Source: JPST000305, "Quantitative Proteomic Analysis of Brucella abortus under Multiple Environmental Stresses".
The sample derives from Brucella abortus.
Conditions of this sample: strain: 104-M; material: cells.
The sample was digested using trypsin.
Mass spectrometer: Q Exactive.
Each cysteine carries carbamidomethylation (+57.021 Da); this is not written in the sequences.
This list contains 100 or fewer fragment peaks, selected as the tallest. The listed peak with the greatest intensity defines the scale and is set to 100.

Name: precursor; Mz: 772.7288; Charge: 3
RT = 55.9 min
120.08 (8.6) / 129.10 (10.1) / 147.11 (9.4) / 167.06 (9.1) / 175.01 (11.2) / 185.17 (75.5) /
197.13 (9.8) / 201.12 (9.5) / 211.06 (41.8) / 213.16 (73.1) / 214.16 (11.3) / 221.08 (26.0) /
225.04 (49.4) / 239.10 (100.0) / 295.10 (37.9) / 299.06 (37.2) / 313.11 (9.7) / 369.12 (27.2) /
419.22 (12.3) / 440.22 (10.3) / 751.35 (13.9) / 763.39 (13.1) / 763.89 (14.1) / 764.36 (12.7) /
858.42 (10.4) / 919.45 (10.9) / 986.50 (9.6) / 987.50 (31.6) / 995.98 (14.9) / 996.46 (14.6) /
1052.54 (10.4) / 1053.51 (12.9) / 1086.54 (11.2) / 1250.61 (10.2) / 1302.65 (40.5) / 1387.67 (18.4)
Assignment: VLIFENNVHMTVDGNTLSANK [0.90]
PTMs: none; Calculated mass: 2315.1580 Da; Precursor mass error: +2.8 ppm; Share of listed intensity explained: 29%; Neutral mass: 2315.165 Da; Order not shown by the fragments: V1-L2, F4-V8, M10-V12, D13-L17, S18-N20
Fragment assignments: 147.11 (y1) | 419.22 (y4) | 919.45 (y9) | 1250.61 (y12) | 1387.67 (y13) | 995.98 (y18++) | 213.16 (b2) | 129.10 (y1-H2O) | 185.17 (a2) | 120.08 (imm. F)